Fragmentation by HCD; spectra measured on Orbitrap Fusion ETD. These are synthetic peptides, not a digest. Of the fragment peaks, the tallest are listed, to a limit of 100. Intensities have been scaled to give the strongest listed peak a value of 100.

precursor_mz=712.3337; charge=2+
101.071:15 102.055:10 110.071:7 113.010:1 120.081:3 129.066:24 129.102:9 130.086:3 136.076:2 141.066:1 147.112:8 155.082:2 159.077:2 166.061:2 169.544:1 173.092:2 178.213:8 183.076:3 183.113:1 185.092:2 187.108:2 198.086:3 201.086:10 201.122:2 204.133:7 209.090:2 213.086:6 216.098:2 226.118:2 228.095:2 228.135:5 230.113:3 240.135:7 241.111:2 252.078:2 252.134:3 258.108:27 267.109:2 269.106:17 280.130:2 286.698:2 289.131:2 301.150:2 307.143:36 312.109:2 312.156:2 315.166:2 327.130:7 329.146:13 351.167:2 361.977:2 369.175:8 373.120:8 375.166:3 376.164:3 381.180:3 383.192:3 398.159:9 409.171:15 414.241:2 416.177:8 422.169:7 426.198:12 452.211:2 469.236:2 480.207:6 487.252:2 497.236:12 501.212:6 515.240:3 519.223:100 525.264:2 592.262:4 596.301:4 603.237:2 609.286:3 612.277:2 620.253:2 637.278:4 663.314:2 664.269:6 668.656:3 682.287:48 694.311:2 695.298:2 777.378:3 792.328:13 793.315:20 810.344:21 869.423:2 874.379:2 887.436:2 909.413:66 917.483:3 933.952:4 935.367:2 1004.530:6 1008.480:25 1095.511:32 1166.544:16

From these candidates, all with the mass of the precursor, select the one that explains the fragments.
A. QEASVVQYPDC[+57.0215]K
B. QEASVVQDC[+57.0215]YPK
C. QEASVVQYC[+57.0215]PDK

Candidate A: QEASVVQYPDC[+57.0215]K. Number of matched b and y ions: 14 for A, 11 for B and 12 for C.

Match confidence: near certain, 99%
Assigned peaks: 101.071 is a1, 102.055 is E immonium, 129.102 is y1-H2O, 130.086 is y1-NH3, 136.076 is Y immonium, 141.066 is AS-H2O internal, 147.112 is y1, 159.077 is AS internal, 173.092 is EA-CO internal, 183.076 is EA-H2O internal, 185.092 is PD-CO internal, 187.108 is SV internal, 201.086 is EA internal, 213.086 is PD internal, 228.135 is VQ internal, 230.113 is a2, 258.108 is b2, 289.131 is y2-H2O, 301.150 is a3, 307.143 is y2, 329.146 is b3, 373.120 is PDC[+57.0215] internal, 414.241 is SVVQ internal, 416.177 is b4, 422.169 is y3, 487.252 is a5, 497.236 is b5-H2O, 501.212 is y4-H2O, 515.240 is b5, 519.223 is y4, 596.301 is b6-H2O, 664.269 is y5-H2O, 682.287 is y5, 792.328 is y6-H2O, 793.315 is y6-NH3, 810.344 is y6, 909.413 is y7, 1008.480 is y8, 1095.511 is y9, 1166.544 is y10